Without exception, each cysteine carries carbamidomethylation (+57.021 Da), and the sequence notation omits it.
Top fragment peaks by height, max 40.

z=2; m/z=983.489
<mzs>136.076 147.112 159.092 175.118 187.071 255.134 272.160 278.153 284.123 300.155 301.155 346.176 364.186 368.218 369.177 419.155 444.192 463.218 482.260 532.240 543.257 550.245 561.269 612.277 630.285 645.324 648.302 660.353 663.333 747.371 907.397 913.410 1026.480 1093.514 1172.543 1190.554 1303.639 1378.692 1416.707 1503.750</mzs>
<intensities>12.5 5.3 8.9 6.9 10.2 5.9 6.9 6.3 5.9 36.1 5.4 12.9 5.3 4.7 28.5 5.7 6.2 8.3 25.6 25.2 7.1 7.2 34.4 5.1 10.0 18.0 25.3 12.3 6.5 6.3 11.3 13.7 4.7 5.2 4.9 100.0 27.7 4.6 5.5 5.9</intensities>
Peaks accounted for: y1 +K 147.112 | y2 +M 278.153 | y5 +PAD 561.269 | y6 +S 648.302 | y7 +V 747.371 | y8 +C 907.397 | y11 +PSV 1190.554 | y12 +L 1303.639 | y14 +SI 1503.750 | b2 +DA 187.071 | b3 +I 300.155 | b4 +Y 463.218 | b5 +S 550.245 | b6 +I 663.333 | y5-H2O 543.257 | y6-H2O 630.285 | y11-H2O 1172.543 | b5-H2O 532.240 | b6-H2O 645.324 | a3 272.160 | internal-PAD 284.123 | internal-IYS-H2O 346.176 | internal-IYS 364.186 | internal-PSVC 444.192 | Y immonium 136.076
Putative peptide: DAIYSILPSVCVSPADMK, firm, 99%
Theoretical neutral mass: 1964.9587 Da; Intensity explained: 74%; Bonds covered: 12 of 17; Protein: Uncharacterized protein (DPMN_145644, A0A9D4J1D9); Position in protein: 405-422; Species: Dreissena polymorpha; Measured neutral mass: 1964.963 Da; Residues whose order the peaks leave open: D1-A2, P8-V10, P14-D16

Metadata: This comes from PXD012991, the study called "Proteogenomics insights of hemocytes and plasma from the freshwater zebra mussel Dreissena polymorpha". The sample is from Dreissena polymorpha. Enzymatic digestion was performed using trypsin. Note that the instrument was Q Exactive.